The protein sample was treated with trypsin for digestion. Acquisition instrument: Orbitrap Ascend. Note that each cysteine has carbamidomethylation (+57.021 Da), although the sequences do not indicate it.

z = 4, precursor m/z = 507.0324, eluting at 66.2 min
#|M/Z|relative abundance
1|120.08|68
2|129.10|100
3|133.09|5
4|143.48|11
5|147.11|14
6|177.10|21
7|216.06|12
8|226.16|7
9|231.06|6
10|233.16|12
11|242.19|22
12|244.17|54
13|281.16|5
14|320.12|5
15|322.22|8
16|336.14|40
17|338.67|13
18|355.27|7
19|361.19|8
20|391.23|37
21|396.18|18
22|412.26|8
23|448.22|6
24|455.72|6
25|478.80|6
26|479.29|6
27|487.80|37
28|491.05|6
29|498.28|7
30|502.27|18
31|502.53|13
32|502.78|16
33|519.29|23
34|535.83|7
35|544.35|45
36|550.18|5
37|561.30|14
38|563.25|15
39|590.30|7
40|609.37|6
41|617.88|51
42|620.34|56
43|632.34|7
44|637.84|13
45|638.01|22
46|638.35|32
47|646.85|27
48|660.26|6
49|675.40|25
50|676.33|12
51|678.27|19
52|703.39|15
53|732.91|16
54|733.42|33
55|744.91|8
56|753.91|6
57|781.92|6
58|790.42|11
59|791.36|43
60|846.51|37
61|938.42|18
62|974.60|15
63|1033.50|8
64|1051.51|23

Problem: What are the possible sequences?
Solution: IKGFDDDFIKLLTQFPK (almost certain)

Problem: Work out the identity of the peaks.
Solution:
Imm-F 120.08
y1-H2O 129.10
y1 147.11
y2-H2O 226.16
internal DD 231.06
b2 242.19
y2 244.17
b5 2+ 281.16
internal GFD 320.12
b6 2+ 338.67
internal IKL 355.27
y3 391.23
b7 2+ 396.18
y10 3+ 412.26
internal KGFD 448.22
y8-H2O 2+ 478.80
y8-NH3 2+ 479.29
y8 2+ 487.80
y4-NH3 502.27
precursor-H2O 4+ 502.53
precursor-NH3 4+ 502.78
y4 519.29
y9-NH3 2+ 535.83
y9 2+ 544.35
b5 561.30
b10 2+ 590.30
y10-NH3 2+ 609.37
y10 2+ 617.88
y5 620.34
b11-H2O 2+ 637.84
y16 3+ 638.01
y16 3+ 13C 638.35
b11 2+ 646.85
y11 2+ 675.40
b6 676.33
b12 2+ 703.39
y12 2+ 732.91
y6 733.42
b13-H2O 2+ 744.91
b13 2+ 753.91
y13-NH3 2+ 781.92
y13 2+ 790.42
b7 791.36
y7 846.51
b8 938.42
y8 974.60
b9-H2O 1033.50
b9 1051.51